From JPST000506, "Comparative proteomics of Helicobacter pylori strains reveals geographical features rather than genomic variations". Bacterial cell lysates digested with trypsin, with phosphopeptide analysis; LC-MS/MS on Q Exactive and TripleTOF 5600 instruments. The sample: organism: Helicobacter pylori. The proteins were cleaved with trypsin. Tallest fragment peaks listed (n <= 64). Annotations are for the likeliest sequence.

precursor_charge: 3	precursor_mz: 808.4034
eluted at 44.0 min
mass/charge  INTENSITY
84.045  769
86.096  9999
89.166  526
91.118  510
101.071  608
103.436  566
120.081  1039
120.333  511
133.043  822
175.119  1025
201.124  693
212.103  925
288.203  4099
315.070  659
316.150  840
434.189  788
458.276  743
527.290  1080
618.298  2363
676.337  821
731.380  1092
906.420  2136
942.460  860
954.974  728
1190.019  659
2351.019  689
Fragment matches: {"y1 +R": 175.119, "y2 +L": 288.203, "y5 +C(cam)LD": 676.337, "y7 +TE": 906.420, "b3 +(itraq4)-IAE": 458.276, "b4 +C(cam)": 618.298, "b5 +L": 731.380, "b7-H2O": 942.460, "int. ISD": 316.150, "imm(E-H2O)": 84.045, "imm(L/I)": 86.096, "imm(Q)": 101.071, "imm(C(cam))": 133.043}
Top hit: (itraq4)-IAEC(cam)LQTISDLETEC(cam)LDLR
Probability: 90%
Modifications: an iTRAQ 4-plex tag on the N-terminus, carbamidomethylation on C4 and carbamidomethylation on C15 | Formula: C98[13C]3H171N26[15N]O37S2 | Monoisotopic mass: 2422.1842 Da | Share of listed intensity explained: 74% | Cleavages seen: 7 of 18 | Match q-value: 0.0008